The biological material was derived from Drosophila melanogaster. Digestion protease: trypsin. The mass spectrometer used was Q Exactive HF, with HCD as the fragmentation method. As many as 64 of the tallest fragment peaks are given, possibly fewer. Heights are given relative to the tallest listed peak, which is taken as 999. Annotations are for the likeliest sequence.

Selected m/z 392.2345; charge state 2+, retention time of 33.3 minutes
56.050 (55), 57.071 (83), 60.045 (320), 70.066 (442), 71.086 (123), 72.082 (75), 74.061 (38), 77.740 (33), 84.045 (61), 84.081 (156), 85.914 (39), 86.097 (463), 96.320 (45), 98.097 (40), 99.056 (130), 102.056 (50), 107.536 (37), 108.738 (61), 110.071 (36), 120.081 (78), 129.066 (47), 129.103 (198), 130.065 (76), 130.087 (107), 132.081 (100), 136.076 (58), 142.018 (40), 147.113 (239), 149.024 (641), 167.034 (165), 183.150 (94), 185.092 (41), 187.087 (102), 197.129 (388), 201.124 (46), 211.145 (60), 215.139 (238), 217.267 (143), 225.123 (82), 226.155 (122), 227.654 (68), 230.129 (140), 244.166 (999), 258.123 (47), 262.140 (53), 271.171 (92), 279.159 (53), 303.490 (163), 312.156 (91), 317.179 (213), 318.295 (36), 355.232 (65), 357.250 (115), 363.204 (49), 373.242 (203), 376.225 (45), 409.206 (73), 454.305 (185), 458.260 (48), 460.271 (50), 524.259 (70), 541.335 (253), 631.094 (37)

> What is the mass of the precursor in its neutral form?
782.454 Da = 2 × (m/z − 1.00728).

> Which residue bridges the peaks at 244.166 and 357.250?
A residue mass of 113.084, that of leucine or isoleucine (L/I), matches the observed gap of 113.084.

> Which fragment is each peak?
imm. S (60.045), imm. P (70.066), imm. E-H2O (84.045), imm. K-NH3 (84.081), imm. L/I (86.097), a1 (102.056), y1-H2O (129.103), y1-NH3 (130.087), y1 (147.113), internal PL-CO (183.150), internal SP (185.092), internal LS (201.124), internal PL (211.145), a2 (215.139), b2-H2O (225.123), y2-H2O (226.155), y4^2+ (227.654), y2 (244.166), y5^2+ (271.171), b3-H2O (312.156), y3 (357.250), b4-H2O (409.206), y4 (454.305), y5 (541.335)

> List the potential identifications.
ELSPLPK
Confidence: near certain, 98%

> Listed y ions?
y1, y2, y3, y4 and y5.

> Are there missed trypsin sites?
Zero.

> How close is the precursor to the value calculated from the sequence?
The calculated m/z comes out at 392.2342, for an error of +0.8 ppm.

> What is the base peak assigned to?
You are looking at y2 at m/z 244.166, which corresponds to the last 2 residues (PK), charge 1+.